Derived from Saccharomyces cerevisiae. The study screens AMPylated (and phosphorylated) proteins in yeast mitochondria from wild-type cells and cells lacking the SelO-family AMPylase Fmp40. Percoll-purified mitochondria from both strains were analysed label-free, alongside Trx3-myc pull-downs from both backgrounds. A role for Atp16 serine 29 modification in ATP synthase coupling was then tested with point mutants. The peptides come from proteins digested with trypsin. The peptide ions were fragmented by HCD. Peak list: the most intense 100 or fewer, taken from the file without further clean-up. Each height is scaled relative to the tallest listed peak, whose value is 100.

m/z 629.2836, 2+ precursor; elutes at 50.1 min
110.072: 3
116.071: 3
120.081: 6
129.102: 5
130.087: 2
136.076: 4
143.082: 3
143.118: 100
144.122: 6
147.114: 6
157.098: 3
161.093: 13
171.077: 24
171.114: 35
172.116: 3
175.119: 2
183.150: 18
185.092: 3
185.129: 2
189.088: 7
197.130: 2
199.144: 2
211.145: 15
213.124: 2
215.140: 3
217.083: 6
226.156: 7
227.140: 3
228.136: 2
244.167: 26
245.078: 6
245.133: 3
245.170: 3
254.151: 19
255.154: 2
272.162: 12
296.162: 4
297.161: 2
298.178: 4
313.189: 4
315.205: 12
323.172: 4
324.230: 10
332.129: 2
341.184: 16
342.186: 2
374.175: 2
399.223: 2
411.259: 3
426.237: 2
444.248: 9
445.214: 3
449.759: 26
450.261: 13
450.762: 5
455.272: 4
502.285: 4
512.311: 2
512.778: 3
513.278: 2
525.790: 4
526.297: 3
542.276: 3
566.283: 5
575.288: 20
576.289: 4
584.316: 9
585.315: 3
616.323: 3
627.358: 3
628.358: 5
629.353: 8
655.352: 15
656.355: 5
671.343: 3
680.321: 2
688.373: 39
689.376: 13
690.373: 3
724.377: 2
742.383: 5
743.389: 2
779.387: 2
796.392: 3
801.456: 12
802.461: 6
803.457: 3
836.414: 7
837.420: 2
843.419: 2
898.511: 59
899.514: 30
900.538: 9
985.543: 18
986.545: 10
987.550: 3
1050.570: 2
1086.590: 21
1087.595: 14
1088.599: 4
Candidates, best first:
- DELGYNPFM[+15.9949]R [90%]
Modified residues: oxidation on M9 | Elemental formula: C55H80N14O18S | Calculated mass: 1256.5496 Da | Error: +2.4 ppm | Bond coverage: 4 of 9 | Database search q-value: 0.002 | Protein: Hydroxyacylglutathione hydrolase, mitochondrial (GLO4, Q12320) | Residues: 243-252 | Precursor neutral mass: 1256.553 Da
Identified fragments: 836.41 [y7-CH4SO]; 245.08 [b2]; 120.08 [imm F]; 217.08 [a2]; 566.28 [y4]; 136.08 [imm Y]; 616.32 [y5-CH4SO]; 175.12 [y1]; 680.32 [y5]; 837.42 [y7-CH4SO 13C]; 779.39 [y6-CH4SO]
Another precursor seems to contribute: GITSPILMEAPK, charge 2, m/z 628.85; its peaks: 147.11 [y1]; 171.11 [b2]; 244.17 [y2]; 272.16 [b3]; 315.21 [y3]; 444.25 [y4]; 575.29 [y5]; 688.37 [y6]; 801.46 [y7]; 898.51 [y8]; 985.54 [y9]; 1086.59 [y10]